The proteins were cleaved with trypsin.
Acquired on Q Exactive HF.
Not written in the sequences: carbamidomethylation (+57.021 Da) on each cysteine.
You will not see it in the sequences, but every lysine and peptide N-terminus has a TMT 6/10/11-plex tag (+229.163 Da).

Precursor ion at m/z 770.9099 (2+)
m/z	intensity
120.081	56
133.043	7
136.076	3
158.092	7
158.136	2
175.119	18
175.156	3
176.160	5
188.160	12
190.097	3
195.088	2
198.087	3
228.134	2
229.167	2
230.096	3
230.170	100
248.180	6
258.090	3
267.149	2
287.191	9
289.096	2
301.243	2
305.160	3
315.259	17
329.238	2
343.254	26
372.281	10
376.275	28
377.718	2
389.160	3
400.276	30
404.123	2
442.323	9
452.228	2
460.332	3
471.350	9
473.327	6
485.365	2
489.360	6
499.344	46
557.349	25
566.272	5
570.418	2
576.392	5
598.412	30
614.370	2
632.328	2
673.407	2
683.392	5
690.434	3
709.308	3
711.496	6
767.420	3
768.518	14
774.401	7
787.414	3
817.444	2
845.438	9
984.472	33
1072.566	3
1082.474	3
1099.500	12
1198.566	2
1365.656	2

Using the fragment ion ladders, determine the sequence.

A neutral mass of 1539.805 Da follows from the precursor at m/z 770.9099 with charge 2+.

y series read C-terminus first; origin at water plus a proton (19.018):
y1 175.119: +156.101 = R
y? 767.420: +592.301 = a gap, not read here
y? 984.472: +217.052 = a mass that would fit C(+57.02) + G
y? 1099.500: +115.028 = a gap consistent with D
y? 1198.566: +99.066 = V
MH+ - last y ion: 342.25 = L/I with the terminal +229.16

b-ion series, N-terminus onward, starting at 1.007 (a proton):
b1 343.254: +342.247 = L/I with the terminal +229.16
b2 442.323: +99.069 = V
b3 557.349: +115.026 = a gap consistent with D
b4 614.370: +57.021 = G
b5 774.401: +160.031 = C(+57.02)
b6 845.438: +71.037 = A
b8 1072.566: +227.128 = a mass that would fit A + R, or L/I + N, or Q + V
Mass difference, last b ion to MH+ minus H2O: 450.24 = a gap, not read here

Joining the ladders at b 1072.566 and y 175.119: 294.13 = a gap consistent with F + F

The steps fix LV[gap 115.026]GCA[gap 227.128][gap 294.13]R, where a mass stands for residues that they leave open. I and L are not distinguished.

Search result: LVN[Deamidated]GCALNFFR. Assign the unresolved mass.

Gap 115.026 -> N[Deamidated] (115.027)
Gap 227.128 -> LN (227.127)
Gap 294.13 -> FF (294.137)
The whole peptide comes to 1539.807 Da, against 1539.805 measured.

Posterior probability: 99%
Fragment ions: 230.170 intact tag, 120.081 immonium F, 984.472 y8, 343.254 b1, 557.349 b3, 175.119 y1, 315.259 a1, 1099.500 y9, 442.323 b2, 845.438 b6, 774.401 b5, 133.043 immonium C(cam), 158.092 y1-NH3, 566.272 y4-NH3, 305.160 y2-NH3, 1072.566 b8, 1082.474 y9-NH3, 767.420 y6, 289.096 int. GCA, 404.123 int. N[Deamidated]GCA, 1198.566 y10, 614.370 b4, 817.444 a6, 452.228 y3-NH3